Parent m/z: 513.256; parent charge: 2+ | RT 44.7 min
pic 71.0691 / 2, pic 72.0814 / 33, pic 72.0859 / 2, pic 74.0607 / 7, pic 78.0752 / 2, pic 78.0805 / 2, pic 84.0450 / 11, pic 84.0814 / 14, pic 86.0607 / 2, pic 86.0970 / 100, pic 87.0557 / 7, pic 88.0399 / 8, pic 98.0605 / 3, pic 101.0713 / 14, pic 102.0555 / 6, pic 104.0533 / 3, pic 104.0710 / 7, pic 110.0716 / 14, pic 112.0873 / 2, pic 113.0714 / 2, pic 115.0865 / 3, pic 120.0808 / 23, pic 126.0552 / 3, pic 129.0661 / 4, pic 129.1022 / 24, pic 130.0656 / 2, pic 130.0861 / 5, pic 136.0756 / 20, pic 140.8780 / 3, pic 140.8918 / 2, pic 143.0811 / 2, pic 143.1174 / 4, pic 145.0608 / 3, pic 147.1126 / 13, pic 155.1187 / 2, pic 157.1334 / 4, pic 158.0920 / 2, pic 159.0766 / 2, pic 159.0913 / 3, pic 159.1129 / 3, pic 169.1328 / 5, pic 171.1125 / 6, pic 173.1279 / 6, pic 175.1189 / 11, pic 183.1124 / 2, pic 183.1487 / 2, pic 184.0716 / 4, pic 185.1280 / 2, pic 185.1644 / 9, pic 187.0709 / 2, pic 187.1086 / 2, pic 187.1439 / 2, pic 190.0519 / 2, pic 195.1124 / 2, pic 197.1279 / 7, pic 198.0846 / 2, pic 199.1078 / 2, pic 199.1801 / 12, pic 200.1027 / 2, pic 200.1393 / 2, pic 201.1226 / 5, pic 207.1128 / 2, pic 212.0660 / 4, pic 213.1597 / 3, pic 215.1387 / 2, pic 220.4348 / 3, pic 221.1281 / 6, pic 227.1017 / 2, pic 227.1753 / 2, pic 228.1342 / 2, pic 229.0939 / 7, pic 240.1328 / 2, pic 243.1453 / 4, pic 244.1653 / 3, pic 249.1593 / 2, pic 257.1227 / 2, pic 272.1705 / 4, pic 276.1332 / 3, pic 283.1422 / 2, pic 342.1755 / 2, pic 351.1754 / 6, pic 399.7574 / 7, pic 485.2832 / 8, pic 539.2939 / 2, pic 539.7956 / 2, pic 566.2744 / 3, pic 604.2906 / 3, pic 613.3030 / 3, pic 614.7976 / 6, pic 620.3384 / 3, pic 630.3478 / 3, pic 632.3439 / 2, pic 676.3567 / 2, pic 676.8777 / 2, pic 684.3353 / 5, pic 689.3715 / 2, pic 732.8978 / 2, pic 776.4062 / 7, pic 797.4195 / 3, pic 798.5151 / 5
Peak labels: y1+ 147.1126; y5+ 613.3030; y6+ 684.3353; y7+ 797.4195; b2+ 229.0939; b3+ 342.1755; y1-H2O+ 129.1022; y1-NH3+ 130.0861; b2-NH3+ 212.0660; a1+ 87.0557; imm(K-NH3) 84.0814; imm(L/I) 86.0970; imm(Y) 136.0756
Proposed peptide: NNLASCYLK [95%]
Elemental formula: C44H72N12O14S | Calculated mass: 1024.5012 Da | Intensity explained: 35% | Bonds covered: 4 of 8 | Order not shown by the fragments: S5-L8

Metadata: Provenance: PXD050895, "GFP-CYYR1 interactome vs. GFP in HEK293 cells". The material is from Homo sapiens. GFP-Trap pull-down from transfected HEK293 lysates, on-bead trypsin/LysC digestion, C18 StageTip desalting; nanoLC (50 cm C18, 91 min gradient) on Q Exactive HF-X, data-dependent top-20 HCD, label-free quantification. Conditions of this sample: strain: HEK293; material: cell lysate; extract: GFP-Trap affinity pull-down. Protease used: trypsin. These are HCD spectra acquired on Q Exactive HF-X.